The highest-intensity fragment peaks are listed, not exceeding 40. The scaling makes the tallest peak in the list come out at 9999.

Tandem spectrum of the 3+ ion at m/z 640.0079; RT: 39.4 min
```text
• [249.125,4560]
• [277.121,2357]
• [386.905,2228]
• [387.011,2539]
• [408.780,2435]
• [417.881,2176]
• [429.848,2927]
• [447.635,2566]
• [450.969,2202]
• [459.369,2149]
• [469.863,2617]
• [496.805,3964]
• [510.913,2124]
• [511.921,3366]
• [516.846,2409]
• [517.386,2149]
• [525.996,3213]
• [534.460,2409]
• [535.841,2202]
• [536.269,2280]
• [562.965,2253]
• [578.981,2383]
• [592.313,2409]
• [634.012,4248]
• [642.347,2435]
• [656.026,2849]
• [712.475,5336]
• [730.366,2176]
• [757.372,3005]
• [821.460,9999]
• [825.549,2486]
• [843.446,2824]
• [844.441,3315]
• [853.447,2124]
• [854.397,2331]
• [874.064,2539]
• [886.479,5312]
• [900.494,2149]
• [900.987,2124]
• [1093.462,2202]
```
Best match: FEEESVEKDIPRLLLT
Match confidence: probable, 90%
Mods: none; Elemental formula: C86H140N20O29; Monoisotopic mass: 1917.0095 Da; Error: -4.0 ppm; Intensity explained: 31%; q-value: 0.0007; Protein match: Chitinase-like protein 3 (Chil3, O35744); Protein positions: 166-181; Species: Mus musculus; Observed mass: 1917.002 Da; Residues whose order the peaks leave open: F1-E2, E3-D9, P11-R12, L15-T16
Fragment assignments: 249.125 is a2, 277.121 is b2, 634.012 is parent-H2O+++, 712.475 is y6, 730.366 is b12++, 821.460 is y14++, 825.549 is y7, 843.446 is b14++, 1093.462 is b9

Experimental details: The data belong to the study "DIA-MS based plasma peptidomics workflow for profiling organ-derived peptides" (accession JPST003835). Material from Mus musculus was analysed. Experimental condition: material: plasma; extract: endogenous peptide extract. Peptides analyzed as is, no protease digest. MS used: timsTOF HT.